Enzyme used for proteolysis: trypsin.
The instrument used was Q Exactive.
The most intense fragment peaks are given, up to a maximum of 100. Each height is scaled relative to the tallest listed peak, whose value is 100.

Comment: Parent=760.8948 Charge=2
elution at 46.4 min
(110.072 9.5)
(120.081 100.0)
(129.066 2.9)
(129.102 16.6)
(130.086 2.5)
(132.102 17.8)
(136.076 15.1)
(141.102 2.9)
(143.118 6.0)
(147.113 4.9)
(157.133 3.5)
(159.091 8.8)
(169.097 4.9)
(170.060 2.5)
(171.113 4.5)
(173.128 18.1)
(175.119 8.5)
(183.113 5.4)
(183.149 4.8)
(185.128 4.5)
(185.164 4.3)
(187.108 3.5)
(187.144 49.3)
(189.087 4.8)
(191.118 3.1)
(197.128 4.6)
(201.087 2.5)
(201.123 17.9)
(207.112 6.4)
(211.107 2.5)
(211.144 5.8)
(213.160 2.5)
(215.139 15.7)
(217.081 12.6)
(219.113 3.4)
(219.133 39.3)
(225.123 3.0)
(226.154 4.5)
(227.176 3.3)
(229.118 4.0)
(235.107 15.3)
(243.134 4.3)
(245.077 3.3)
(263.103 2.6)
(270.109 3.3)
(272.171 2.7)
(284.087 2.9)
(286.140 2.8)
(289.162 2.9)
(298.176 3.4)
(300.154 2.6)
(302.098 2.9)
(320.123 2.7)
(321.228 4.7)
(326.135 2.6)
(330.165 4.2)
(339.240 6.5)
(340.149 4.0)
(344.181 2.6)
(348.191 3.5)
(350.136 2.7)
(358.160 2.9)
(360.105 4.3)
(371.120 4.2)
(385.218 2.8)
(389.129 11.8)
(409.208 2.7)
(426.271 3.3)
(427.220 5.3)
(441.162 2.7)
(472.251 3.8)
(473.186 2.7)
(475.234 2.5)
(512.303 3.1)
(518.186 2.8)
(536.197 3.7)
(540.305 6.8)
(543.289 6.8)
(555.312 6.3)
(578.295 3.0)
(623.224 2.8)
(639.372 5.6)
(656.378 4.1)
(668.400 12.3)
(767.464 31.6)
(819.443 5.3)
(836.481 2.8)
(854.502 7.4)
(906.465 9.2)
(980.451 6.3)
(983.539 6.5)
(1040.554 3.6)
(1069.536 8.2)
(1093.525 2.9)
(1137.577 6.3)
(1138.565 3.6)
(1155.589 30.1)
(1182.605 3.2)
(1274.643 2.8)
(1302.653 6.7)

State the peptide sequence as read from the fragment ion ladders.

The uncharged mass of the precursor at m/z 760.8948 (2+) is 1519.775 Da.

b series from the N-terminal end, starting value H+ (1.007):
b2 226.154: +225.147 = a gap, perhaps K + P
b3 339.240: +113.086 = L/I
b4 426.271: +87.031 = S
b5 555.312: +129.041 = E
b6 668.400: +113.088 = L/I
b7 767.464: +99.064 = V
b8 854.502: +87.038 = S
b9 983.539: +129.037 = E
b10 1040.554: +57.015 = G
b11 1155.589: +115.035 = D
b12 1302.653: +147.064 = F
Going from the last b ion to the whole peptide (MH+ minus water): 200.12 = a gap, perhaps L/I + S, or T + V

Combined: [gap 225.147]LSELVSEGDF[gap 200.12]. These steps give only the mass of each gap. I and L are not distinguished.

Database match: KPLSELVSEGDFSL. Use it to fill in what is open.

KP weighs 225.148, for the gap of 225.147.
SL weighs 200.116, for the gap of 200.12.
Calculated mass 1519.777 Da; observed 1519.775 Da.

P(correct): 99%
Explained peaks:
120.08,imm F
219.13,y2
767.46,b7
1155.59,b11
201.12,y2-H2O
132.10,y1
215.14,internal-EL-CO
235.11,internal-FS
217.08,internal-SE
668.40,b6
389.13,internal-SEGD
854.50,b8
540.31,internal-PLSEL
1302.65,b12
983.54,b9
339.24,b3
207.11,internal-FS-CO
555.31,b5
1137.58,b11-H2O
211.14,internal-PL
639.37,internal-PLSELV
427.22,internal-PLSE
169.10,internal-VS-H2O
189.09,internal-SE-CO
183.15,internal-PL-CO
321.23,b3-H2O
226.15,b2
243.13,internal-EL
185.16,internal-LV-CO
330.17,internal-LSE
1138.57,b11-NH3
1040.55,b10
187.11,internal-VS
348.19,y3-H2O
298.18,internal-PLS
426.27,b4
225.12,internal-EL-H2O
578.30,b11++
284.09,internal-EGD-H2O
302.10,internal-EGD
836.48,b8-H2O
320.12,internal-GDF
350.14,internal-DFS
263.10,internal-DF
213.16,internal-LV